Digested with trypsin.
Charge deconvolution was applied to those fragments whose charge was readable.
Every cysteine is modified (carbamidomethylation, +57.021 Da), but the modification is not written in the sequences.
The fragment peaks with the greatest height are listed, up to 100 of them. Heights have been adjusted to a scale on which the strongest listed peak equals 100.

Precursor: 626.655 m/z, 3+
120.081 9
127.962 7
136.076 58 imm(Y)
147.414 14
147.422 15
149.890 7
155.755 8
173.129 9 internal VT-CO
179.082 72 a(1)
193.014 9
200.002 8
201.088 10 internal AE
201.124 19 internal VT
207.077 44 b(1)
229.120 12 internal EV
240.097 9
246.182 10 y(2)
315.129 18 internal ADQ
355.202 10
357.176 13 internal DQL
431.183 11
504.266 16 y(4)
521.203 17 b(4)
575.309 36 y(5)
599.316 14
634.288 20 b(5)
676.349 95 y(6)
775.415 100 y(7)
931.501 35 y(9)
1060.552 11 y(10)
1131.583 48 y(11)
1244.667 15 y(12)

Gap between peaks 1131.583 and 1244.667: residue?
The interval measures 113.084 and matches leucine or isoleucine (L/I), residue mass 113.084.

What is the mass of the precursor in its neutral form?
1876.943 Da, from (m/z − 1.00728) × 3.

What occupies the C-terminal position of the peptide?
Residue: lysine (K).

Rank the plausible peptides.
(carb)-YADQLIAEGVVTAEEVK - good, 85%

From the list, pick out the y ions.
y2, y4, y5, y6, y7, y9, y10, y11 and y12.

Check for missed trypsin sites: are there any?
Missed cleavages: none.

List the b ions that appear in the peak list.
b1, b4 and b5.

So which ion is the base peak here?
At m/z 775.415 the ion is y(7), which denotes the last 7 residues (VTAEEVK), charge 1+.